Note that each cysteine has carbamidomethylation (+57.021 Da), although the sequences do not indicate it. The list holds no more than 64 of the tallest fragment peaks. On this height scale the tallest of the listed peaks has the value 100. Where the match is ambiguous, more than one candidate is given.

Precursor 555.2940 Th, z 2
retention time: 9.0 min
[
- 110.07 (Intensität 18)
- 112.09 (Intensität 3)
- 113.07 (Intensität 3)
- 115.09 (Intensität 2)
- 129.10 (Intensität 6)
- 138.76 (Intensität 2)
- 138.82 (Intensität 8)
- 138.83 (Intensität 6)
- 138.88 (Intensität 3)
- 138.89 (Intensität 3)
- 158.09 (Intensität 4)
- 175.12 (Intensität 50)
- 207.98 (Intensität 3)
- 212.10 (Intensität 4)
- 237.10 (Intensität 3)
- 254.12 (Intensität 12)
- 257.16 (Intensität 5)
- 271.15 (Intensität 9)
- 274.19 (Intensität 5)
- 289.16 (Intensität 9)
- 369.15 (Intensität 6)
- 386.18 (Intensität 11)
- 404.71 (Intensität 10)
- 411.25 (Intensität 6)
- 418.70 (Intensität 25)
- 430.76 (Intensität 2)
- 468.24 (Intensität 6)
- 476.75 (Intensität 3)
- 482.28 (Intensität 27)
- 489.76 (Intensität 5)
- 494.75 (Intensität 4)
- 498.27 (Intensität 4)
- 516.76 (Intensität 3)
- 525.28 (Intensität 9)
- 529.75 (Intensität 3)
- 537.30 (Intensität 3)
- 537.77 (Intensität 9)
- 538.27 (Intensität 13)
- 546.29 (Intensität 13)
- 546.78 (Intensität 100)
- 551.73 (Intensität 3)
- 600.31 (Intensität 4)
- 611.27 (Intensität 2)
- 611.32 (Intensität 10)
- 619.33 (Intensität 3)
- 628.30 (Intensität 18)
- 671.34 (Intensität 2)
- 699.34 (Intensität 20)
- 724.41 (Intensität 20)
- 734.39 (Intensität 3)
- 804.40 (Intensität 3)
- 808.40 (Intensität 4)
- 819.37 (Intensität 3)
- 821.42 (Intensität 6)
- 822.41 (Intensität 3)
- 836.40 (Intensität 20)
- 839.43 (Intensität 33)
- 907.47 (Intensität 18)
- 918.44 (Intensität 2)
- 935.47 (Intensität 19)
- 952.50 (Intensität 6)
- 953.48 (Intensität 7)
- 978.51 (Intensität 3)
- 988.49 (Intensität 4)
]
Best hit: NRDLEAHVR, probability 0.99
Modified residues: none; Formula: C45H76N18O15; Calculated mass: 1108.5738 Da; Bond coverage: 8 of 8; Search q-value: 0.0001; From protein: Myotonin-protein kinase (DMPK, Q09013); Location: 510-518
Fragment ions: {"immonium H": 110.07, "immonium R-17": 112.09, "y1-17": 158.09, "y1": 175.12, "b2-17": 254.12, "y2-17": 257.16, "b2": 271.15, "y2": 274.19, "b3-17": 369.15, "b3": 386.18, "y3": 411.25, "b7(2+)": 418.70, "b8(2+)": 468.24, "y4": 482.28, "y8-17(2+)": 489.76, "y8(2+)": 498.27, "precursor-18(2+)": 546.29, "precursor-17(2+)": 546.78, "a5": 600.31, "b5-17": 611.27, "y5": 611.32, "b5": 628.30, "a6": 671.34, "b6": 699.34, "y6": 724.41, "a7": 808.40, "b7-17": 819.37, "y7-18": 821.42, "y7-17": 822.41, "b7": 836.40, "y7": 839.43, "a8": 907.47, "b8-17": 918.44, "b8": 935.47, "y8-17": 978.51}

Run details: The sample was sourced from Homo sapiens. Sample details: material: right atrium biopsy; clinical group: mitral valve regurgitation; fraction: 2. Digestion protease: trypsin. Acquisition: HCD on Q Exactive.